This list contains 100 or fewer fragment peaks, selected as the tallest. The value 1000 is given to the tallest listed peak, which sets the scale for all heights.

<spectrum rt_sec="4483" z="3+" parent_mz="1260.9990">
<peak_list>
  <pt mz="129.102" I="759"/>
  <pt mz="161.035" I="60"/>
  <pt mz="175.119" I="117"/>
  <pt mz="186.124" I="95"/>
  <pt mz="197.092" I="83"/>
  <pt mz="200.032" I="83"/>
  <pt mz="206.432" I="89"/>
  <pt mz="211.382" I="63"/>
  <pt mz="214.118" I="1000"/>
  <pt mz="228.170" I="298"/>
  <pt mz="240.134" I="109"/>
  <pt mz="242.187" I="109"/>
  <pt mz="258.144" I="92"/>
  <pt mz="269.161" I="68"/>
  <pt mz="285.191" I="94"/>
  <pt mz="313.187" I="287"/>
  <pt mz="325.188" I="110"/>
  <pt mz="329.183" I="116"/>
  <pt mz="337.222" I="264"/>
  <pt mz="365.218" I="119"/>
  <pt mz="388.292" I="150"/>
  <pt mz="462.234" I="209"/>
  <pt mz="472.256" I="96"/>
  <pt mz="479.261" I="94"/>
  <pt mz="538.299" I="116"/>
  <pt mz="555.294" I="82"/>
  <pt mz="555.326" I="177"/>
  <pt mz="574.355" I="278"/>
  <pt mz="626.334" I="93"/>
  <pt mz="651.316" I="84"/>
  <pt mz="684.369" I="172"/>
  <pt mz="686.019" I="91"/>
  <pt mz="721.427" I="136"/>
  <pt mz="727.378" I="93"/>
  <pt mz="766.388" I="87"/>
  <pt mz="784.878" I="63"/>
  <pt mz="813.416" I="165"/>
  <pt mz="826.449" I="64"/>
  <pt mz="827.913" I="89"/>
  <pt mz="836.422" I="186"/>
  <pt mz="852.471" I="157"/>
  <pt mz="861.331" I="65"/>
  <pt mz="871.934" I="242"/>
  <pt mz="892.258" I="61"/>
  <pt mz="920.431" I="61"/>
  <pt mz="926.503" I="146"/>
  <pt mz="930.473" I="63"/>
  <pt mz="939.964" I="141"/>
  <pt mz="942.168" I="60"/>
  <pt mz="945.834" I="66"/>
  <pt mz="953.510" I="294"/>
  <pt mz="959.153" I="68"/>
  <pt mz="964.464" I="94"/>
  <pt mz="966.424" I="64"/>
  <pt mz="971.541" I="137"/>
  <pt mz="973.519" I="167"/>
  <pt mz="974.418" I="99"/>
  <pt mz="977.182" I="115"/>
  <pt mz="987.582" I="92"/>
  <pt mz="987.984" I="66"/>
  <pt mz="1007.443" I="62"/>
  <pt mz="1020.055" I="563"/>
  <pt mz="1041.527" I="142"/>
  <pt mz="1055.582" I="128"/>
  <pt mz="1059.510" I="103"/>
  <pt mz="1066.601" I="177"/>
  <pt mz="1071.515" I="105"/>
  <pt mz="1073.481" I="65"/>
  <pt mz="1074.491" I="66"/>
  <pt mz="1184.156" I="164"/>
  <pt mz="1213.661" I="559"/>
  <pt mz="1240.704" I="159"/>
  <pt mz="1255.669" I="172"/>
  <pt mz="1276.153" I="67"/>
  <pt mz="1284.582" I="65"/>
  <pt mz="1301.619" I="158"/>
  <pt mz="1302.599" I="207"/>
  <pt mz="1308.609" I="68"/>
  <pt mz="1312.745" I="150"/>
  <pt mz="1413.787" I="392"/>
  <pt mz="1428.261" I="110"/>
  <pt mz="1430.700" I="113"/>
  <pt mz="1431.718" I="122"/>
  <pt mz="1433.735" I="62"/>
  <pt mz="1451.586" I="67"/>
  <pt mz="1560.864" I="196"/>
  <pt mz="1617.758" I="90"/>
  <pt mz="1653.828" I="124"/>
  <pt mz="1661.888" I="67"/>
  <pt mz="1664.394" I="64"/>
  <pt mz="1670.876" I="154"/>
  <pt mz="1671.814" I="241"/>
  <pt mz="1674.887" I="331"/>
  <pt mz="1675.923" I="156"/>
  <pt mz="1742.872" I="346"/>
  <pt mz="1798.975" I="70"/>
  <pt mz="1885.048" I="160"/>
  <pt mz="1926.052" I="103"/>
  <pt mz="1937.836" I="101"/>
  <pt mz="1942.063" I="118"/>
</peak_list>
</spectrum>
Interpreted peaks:
388.292	y3
574.355	y5
721.427	y6
852.471	y7
953.510	y8
1066.601	y9
1213.661	y10
1312.745	y11
1413.787	y12
1560.864	y13
1674.887	y14
1885.048	y16
1942.063	y17
971.541	y17++
1020.055	y18++
1055.582	y19++
1184.156	y21++
1240.704	y22++
1428.261	y25++
1670.876	y29++
214.118	b2
313.187	b3
555.326	b5
684.369	b6
813.416	b7
926.503	b8
1041.527	b9
1301.619	b11
651.316	b11++
1671.814	b14
836.422	b14++
1742.872	b15
871.934	b15++
129.102	y1-H2O
242.187	y2-H2O
197.092	b2-NH3
538.299	b5-NH3
269.161	b5-H2O++
1284.582	b11-NH3
1653.828	b14-H2O
827.913	b14-NH3++
939.964	b17-H2O++
1276.153	b23-NH3++
186.124	a2
285.191	a3
228.170	internal VK
240.134	internal KE-H2O
258.144	internal KE
325.188	internal PIN
329.183	internal KEA
365.218	internal PGPI
462.234	internal NFTV
472.256	internal PINF
479.261	internal PGPIN
626.334	internal PGPINF
Peptide: VNVKNEEIDEMIKEAPGPINFTVFLTMFGEKLK
Estimated confidence: 90%
PTMs: none | Elemental formula: C172H274N40O51S2 | Monoisotopic mass: 3779.9518 Da | Error: +6.2 ppm | Matched intensity: 73% | Cleavages seen: 25 of 32 | Protein's organism: Homo sapiens | Measured neutral mass: 3779.975 Da

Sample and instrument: Sample source (organism): Homo sapiens. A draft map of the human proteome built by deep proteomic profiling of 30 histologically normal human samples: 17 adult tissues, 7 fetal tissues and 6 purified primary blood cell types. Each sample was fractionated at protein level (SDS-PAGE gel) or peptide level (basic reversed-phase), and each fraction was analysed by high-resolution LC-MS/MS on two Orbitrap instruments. Recorded for this sample: clinical group: histologically normal; time: fetal; material: heart; extract: basic reversed-phase peptide fractionation; method: basic reversed-phase fractionation, LTQ Orbitrap Elite; fraction: 15. Protein digestion was performed with trypsin. Fragmentation used: HCD.